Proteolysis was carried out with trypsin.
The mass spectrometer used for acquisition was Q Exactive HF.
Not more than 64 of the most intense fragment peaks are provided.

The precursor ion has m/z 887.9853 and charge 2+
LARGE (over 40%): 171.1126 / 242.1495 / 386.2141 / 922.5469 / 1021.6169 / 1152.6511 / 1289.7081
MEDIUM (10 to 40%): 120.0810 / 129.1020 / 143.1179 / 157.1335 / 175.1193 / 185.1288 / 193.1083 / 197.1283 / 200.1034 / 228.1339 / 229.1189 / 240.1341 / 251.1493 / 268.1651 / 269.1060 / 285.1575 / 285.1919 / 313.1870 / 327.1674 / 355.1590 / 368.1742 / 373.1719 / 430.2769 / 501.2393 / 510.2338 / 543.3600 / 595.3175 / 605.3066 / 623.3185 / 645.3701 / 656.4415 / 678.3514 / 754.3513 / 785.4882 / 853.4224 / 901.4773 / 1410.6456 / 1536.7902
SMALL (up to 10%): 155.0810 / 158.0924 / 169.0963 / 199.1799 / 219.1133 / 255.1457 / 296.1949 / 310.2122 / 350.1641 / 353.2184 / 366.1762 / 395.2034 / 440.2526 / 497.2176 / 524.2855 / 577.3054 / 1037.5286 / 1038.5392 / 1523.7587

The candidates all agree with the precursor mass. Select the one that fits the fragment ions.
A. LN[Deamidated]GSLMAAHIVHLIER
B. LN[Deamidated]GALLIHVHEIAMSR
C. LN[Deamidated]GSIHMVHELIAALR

LN[Deamidated]GSIHMVHELIAALR, listed as C.

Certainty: 0.85
Fragment annotation: 175.1193 is y1, 430.2769 is y4, 543.3600 is y5, 656.4415 is y6, 785.4882 is y7, 922.5469 is y8, 1021.6169 is y9, 1152.6511 is y10, 1289.7081 is y11, 645.3701 is y11^2, 229.1189 is b2, 373.1719 is b4, 623.3185 is b6, 754.3513 is b7, 853.4224 is b8, 158.0924 is y1-NH3, 355.1590 is b4-H2O, 605.3066 is b6-H2O, 595.3175 is a6, 157.1335 is int(IA-CO), 185.1288 is int(IA), 251.1493 is int(IH), 269.1060 is int(HM), 366.1762 is int(VHE), 368.1742 is int(HMV), 395.2034 is int(GSIH), 497.2176 is int(MVHE)